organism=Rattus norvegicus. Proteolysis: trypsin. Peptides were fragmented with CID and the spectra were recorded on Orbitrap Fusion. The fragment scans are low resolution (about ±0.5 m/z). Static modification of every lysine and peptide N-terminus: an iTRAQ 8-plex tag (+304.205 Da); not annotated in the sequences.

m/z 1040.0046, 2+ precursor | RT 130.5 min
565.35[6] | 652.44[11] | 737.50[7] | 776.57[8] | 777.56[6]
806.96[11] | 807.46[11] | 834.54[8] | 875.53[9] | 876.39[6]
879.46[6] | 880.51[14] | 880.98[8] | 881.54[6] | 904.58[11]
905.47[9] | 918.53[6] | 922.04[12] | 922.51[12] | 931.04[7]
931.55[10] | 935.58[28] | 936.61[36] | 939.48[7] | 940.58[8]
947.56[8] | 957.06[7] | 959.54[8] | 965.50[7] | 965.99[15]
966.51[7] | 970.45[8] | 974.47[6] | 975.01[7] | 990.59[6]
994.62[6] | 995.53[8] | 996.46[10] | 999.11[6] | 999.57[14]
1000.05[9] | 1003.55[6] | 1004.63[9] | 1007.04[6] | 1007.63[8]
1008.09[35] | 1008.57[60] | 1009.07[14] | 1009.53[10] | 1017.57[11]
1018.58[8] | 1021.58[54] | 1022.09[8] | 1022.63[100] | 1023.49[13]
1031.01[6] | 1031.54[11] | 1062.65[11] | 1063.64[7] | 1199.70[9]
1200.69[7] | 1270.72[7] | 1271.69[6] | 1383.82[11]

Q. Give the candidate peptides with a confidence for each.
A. AISEELDHALNDM(+15.99)TSI [near certain, 99%]

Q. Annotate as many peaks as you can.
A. b5 834.54, y8 880.51, b6 947.56, y9-H2O 999.57, y9 1017.57, y9 13C 1018.58, b7 1062.65, b7 13C 1063.64, b8 1199.70, b8 13C 1200.69, b9 1270.72, b9 13C 1271.69, b10 1383.82

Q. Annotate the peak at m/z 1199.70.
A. m/z: 1199.70 | Ion: b8 | Description: the first 8 residues (AISEELDH), charge 1+